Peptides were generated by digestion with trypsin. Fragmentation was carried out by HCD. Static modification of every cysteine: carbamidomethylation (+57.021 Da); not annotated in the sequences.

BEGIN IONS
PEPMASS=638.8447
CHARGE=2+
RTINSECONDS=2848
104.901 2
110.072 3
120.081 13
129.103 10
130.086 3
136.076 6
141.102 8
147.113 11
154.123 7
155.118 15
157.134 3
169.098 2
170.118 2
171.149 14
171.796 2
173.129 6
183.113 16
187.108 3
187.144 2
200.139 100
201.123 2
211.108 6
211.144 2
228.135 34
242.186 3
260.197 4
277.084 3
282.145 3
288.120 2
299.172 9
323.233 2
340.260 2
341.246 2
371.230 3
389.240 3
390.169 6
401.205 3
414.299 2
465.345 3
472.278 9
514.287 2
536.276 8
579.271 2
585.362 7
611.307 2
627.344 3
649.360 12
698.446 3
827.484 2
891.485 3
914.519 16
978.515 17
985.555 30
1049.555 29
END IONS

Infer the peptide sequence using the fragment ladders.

From precursor m/z 638.8447 and charge 2+, the neutral mass comes to 1275.675 Da.

y series, C-terminal residue first, counted from water plus a proton (19.018):
y1 147.113: +128.095 = K
y2 260.197: +113.084 = L/I
y3 389.240: +129.043 = E
y4 536.276: +147.036 = M(+15.99)
y5 649.360: +113.084 = L/I
y7 891.485: +242.125 = a gap that may be E + L/I, or K + N (this step gives no order)
y8 978.515: +87.030 = S
y9 1049.555: +71.040 = A
Final y -> MH+: 227.13 = a gap that may be A + R, or L/I + N, or Q + V (this step gives no order)

The b ladder begins at 1.007 (a proton) and is read from the N-terminus:
b2 228.135: +227.128 = a gap that may be A + R, or L/I + N, or Q + V (this step gives no order)
b3 299.172: +71.037 = A

So far the sequence reads [gap 227.128]AS[gap 242.125]LM(ox)ELK, with masses in place of the unread parts. I and L are not distinguished.

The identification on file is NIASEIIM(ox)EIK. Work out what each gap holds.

- NI: calculated 227.127, observed 227.128
- EI: calculated 242.127, observed 242.125
Its calculated mass is 1275.674 Da, and the precursor gives 1275.675.

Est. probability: 99%
What each peak is:
  129.10 y1-H2O
  130.09 y1-NH3
  147.11 y1
  200.14 a2
  211.11 b2-NH3
  228.14 b2
  242.19 y2-H2O
  260.20 y2
  277.08 internal M(ox)E
  282.15 b3-NH3
  288.12 internal ASE
  299.17 b3
  371.23 y3-H2O
  389.24 y3
  390.17 internal IM(ox)E
  401.21 internal IASE
  472.28 y4-CH4SO
  536.28 y4
  585.36 y5-CH4SO
  611.31 b6-NH3
  649.36 y5
  698.45 y6-CH4SO
  827.48 y7-CH4SO
  891.49 y7
  914.52 y8-CH4SO
  978.52 y8
  985.56 y9-CH4SO
  1049.56 y9